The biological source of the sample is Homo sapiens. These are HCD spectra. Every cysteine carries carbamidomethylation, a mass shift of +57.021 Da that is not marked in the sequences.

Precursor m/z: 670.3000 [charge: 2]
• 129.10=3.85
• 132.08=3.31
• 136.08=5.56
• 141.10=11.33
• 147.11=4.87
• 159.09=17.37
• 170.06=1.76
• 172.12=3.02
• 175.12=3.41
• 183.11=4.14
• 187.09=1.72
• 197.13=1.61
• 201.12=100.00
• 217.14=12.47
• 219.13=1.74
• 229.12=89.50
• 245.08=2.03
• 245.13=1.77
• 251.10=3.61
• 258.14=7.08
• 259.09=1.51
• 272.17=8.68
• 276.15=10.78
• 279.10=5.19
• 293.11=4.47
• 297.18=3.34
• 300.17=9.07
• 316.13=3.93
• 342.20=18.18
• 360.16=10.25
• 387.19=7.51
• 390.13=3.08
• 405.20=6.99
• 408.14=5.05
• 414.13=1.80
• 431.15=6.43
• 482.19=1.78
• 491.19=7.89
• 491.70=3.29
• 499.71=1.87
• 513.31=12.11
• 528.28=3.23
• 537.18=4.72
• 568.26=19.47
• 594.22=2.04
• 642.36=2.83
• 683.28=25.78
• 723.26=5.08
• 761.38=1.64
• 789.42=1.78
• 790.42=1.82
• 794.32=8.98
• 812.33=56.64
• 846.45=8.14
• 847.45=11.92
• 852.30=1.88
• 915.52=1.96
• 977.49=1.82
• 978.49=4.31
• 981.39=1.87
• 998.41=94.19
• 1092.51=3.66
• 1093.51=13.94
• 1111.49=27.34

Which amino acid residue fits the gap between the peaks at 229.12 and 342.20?
Gap of 113.08 observed, consistent with residue mass 113.08 for leucine or isoleucine (L/I).

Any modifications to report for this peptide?
No, none to report.

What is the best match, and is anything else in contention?
DLLWEDYEEK
Assignment confidence: highly likely
Other candidates: -

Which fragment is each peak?
147.11 (y1), 276.15 (y2), 405.20 (y3), 568.26 (y4), 683.28 (y5), 812.33 (y6), 998.41 (y7), 499.71 (y7²⁺), 1111.49 (y8), 229.12 (b2), 342.20 (b3), 528.28 (b4), 129.10 (y1-H2O), 258.14 (y2-H2O), 387.19 (y3-H2O), 794.32 (y6-H2O), 981.39 (y7-NH3), 491.19 (y7-NH3²⁺), 201.12 (a2), 245.08 (internal ED), 251.10 (internal DY-CO), 259.09 (internal EE), 272.17 (internal LW-CO), 279.10 (internal DY), 293.11 (internal YE), 300.17 (internal LW), 316.13 (internal WE), 390.13 (internal EDY-H2O), 408.14 (internal EDY), 431.15 (internal WED), 537.18 (internal EDYE), 594.22 (internal WEDY), 136.08 (immonium Y), 159.09 (immonium W)

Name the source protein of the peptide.
Bridging integrator 2 (BIN2, Q9UBW5), residues 107 to 116.

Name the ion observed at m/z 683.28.
The annotation at m/z 683.28 is y5, which stands for the last 5 residues (DYEEK), charge 1+.